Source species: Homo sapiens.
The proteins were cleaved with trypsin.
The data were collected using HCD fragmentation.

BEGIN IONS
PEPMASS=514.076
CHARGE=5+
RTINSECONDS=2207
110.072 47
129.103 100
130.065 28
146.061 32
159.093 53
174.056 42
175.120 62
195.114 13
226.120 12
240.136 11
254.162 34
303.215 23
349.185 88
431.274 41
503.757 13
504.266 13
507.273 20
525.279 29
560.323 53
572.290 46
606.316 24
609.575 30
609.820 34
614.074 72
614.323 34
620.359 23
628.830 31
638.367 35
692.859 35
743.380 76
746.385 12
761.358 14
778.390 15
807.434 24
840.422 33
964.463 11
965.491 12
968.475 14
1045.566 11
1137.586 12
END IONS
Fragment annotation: 110.072 (Imm-H) | 159.093 (Imm-W) | 175.120 (y1) | 254.162 (int(PR)) | 349.185 (y3) | 503.757 (y8^2) | 525.279 (int(PRPSS)) | 572.290 (y9^2) | 620.359 (b6-18) | 628.830 (y10^2) | 638.367 (b6) | 692.859 (y11^2) | 743.380 (y12^2) | 807.434 (y13^2)
Peptide call: LPRPSSLSDKTQLHSRWLDSSR [0.90]
Monoisotopic mass: 2565.3412 Da
Bond coverage: 9 of 21
Source protein: Fermitin family homolog 3 (FERMT3, Q86UX7)
Protein's organism: Homo sapiens
Observed mass: 2565.344 Da